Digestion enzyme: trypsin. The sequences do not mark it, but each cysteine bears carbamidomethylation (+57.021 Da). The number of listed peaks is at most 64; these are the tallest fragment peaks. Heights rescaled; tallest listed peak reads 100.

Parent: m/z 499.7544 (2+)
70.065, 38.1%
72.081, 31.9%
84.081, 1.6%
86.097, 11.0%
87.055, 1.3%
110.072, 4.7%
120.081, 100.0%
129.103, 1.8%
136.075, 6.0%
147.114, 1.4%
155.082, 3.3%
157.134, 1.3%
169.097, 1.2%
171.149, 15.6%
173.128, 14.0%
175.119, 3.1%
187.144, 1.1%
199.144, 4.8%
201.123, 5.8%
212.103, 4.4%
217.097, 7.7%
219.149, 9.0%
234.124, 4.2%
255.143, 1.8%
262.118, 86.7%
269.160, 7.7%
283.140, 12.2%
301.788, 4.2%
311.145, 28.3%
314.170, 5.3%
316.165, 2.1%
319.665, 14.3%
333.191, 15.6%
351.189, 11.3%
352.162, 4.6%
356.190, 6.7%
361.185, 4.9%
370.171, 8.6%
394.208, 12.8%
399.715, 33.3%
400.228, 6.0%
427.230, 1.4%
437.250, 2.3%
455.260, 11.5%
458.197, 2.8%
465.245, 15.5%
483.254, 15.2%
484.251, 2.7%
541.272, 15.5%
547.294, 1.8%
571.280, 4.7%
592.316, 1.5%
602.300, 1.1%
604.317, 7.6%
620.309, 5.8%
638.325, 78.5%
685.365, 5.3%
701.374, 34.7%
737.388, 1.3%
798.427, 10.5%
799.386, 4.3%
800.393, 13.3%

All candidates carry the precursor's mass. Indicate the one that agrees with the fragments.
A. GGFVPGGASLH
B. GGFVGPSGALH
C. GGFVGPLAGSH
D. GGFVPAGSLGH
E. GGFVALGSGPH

Best fit: A
Count of matched b and y ions: 10 for A, 8 for B, 6 for C, 6 for D and 5 for E.

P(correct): 99%
Peak identities: {"269.160": "y_2", "356.190": "y_3", "427.230": "y_4", "484.251": "y_5", "541.272": "y_6", "638.325": "y_7", "319.665": "y_7^2", "737.388": "y_8", "262.118": "b_3", "361.185": "b_4", "620.309": "y_7-H2O", "87.055": "a_2", "234.124": "a_3", "333.191": "a_4", "155.082": "int PG", "173.128": "int SL-CO", "201.123": "int SL", "212.103": "int PGG", "283.140": "int PGGA", "370.171": "int PGGAS", "483.254": "int PGGASL", "70.065": "imm. P", "72.081": "imm. V", "86.097": "imm. L/I", "110.072": "imm. H", "120.081": "imm. F"}